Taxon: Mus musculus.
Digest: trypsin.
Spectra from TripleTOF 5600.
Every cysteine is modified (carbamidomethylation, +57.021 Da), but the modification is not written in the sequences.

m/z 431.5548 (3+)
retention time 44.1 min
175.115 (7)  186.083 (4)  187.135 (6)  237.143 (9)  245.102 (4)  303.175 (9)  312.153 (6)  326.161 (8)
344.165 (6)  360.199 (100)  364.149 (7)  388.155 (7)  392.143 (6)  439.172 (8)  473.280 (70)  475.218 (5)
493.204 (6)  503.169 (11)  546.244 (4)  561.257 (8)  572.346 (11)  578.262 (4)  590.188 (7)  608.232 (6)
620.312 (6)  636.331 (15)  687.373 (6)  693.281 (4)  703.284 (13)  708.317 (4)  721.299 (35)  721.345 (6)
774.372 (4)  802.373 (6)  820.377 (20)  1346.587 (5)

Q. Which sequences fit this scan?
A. ISEFEDVIGQR
Certainty: confident

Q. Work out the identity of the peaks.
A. y2 = 303.175, y3 = 360.199, y4 = 473.280, y4++ = 237.143, y5 = 572.346, y6 = 687.373, b6 = 721.299, b3-H2O = 312.153, b6-H2O = 703.284, int(SEF) = 364.149, int(FED) = 392.143

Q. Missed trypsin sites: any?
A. There are none.

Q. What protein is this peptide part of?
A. Meprin A subunit beta (Mep1b, Q61847), residues 229 to 239.

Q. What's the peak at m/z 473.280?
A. The peak at m/z 473.280 comes from y4, that is, the last 4 residues (IGQR), charge 1+.